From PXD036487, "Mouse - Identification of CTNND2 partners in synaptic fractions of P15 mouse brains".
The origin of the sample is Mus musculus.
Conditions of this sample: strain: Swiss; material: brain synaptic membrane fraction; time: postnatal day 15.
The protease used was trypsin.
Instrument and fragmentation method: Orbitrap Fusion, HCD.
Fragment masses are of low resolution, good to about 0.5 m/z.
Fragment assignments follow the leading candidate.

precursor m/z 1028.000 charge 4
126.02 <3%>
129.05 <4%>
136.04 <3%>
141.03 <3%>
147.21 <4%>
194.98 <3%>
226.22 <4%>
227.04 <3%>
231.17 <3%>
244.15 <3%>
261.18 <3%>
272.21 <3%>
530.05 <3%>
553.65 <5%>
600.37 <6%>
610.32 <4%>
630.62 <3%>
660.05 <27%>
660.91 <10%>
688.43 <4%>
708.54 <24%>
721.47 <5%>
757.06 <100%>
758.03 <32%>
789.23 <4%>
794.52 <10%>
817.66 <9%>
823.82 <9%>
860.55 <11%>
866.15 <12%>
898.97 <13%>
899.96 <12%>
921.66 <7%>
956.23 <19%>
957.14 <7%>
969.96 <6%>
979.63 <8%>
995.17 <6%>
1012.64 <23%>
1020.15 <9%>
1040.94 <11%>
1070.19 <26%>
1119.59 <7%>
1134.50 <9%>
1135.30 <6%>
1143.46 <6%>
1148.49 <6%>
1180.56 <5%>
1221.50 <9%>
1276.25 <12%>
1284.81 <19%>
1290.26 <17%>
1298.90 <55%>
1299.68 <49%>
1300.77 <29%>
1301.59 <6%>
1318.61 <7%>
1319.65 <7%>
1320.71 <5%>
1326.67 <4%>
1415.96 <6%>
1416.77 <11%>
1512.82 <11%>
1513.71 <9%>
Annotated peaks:
m/z 147.21: y1
m/z 261.18: y2
m/z 1221.50: y11
m/z 1318.61: y12
m/z 660.05: y12^2
m/z 708.54: y13^2
m/z 1512.82: y14
m/z 921.66: y17^2
m/z 272.21: b2
m/z 1326.67: b11
m/z 721.47: b12^2
m/z 956.23: b16^2
m/z 1012.64: b17^2
m/z 1070.19: b18^2
m/z 1134.50: b19^2
m/z 823.82: b21^3
m/z 1298.90: b22^2
m/z 898.97: b23^3
m/z 129.05: y1-H2O
m/z 688.43: y6-H2O
m/z 610.32: b6-H2O
m/z 1180.56: b10-NH3
m/z 1290.26: b22-H2O^2
m/z 600.37: a6
m/z 757.06: y14^2 or b19^3
m/z 136.04: Imm-Y
m/z 1319.65: y12+i
m/z 1513.71: y14+i
Match: DRGGNQYLRHEDEQVLLDQ[Deamidated]NSQPPPPSPFSVQAFNK (confidence 0.25); else DRGGNQYLRHEDEQ[Deamidated]VLLDQNSQPPPPSPFSVQAFNK (confidence 0.20); else DRGGNQYLRHEDEQVLLDQN[Deamidated]SQPPPPSPFSVQAFNK (confidence 0.15); else DRGGNQYLRHEDEQVLLDQNSQPPPPSPFSVQAFNK as its M+1 isotope (confidence 0.10)
Neutral mass: 4107.971 Da